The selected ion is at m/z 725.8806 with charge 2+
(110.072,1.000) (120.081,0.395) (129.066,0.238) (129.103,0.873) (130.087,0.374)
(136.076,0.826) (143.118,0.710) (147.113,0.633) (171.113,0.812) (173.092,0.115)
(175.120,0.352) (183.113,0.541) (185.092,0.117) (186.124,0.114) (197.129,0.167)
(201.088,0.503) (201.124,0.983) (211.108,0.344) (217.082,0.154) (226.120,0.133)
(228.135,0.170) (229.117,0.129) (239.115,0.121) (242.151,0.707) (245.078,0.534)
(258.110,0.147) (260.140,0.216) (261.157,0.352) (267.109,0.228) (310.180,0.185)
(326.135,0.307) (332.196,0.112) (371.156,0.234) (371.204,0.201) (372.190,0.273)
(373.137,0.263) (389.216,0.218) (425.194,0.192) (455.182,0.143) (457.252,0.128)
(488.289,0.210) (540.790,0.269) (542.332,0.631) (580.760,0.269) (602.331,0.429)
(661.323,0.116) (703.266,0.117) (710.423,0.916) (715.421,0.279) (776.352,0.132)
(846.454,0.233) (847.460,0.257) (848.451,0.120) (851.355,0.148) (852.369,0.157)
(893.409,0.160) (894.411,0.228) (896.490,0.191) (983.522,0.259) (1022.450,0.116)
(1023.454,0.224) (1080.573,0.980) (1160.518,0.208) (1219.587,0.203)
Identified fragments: y11 at 1080.573, y7 at 710.423, y1-H2O at 129.103, b2 at 171.113, a2 at 143.118, b3 at 242.151, y1 at 147.113, y5 at 542.332, y1-NH3 at 130.087, y11++ at 540.790, y10 at 983.522, internal EPSG at 371.156, y9 at 896.490, y3 at 332.196
Sequence: GIAEPSGEPAPLGQK (high, 99%)
PTMs: none
Molecular formula: C63H103N17O22
Theoretical neutral mass: 1449.7464 Da
Specificity: one end was not made by the enzyme
Residues the ladder does not order: G1-I2, G7-E8, P9-A10, P11-L12, G13-Q14

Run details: Digestion of the proteins employed trypsin. The data were collected using HCD fragmentation.